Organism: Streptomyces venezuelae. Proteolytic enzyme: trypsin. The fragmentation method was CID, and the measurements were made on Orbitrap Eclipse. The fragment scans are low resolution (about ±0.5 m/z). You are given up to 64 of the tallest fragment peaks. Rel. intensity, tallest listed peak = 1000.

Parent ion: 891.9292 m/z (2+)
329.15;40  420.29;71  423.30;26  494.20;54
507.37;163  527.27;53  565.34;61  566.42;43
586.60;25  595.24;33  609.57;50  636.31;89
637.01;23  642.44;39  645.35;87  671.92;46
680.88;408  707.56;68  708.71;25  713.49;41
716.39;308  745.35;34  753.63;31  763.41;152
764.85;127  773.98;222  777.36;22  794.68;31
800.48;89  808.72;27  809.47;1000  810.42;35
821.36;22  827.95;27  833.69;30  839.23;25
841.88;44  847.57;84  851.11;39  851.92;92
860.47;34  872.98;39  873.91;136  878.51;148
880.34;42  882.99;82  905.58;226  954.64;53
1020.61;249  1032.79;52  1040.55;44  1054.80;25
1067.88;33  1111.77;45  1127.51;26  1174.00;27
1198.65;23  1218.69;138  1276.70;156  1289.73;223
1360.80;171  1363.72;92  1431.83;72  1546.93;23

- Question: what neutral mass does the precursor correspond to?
  Computed: 1781.844 Da. Method: (m/z − 1.00728) × 2.

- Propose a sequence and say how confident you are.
  (tmtpro)-DSPPGFDPTAAADAF
Probability: 0.99
Other possibilities: -

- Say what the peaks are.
  420.29 is b1, 423.30 is y4, 494.20 is y5, 507.37 is b2, 565.34 is y6, 745.35 is y8-H2O, 763.41 is y8, 860.47 is y9-H2O, 878.51 is y9, 882.99 is parent-H2O^2+, 905.58 is b6, 1020.61 is b7, 1218.69 is b9, 1276.70 is y13, 1289.73 is b10, 1360.80 is b11, 1363.72 is y14, 1431.83 is b12, 1546.93 is b13

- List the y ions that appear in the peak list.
  y4, y5, y6, y8, y9, y13 and y14.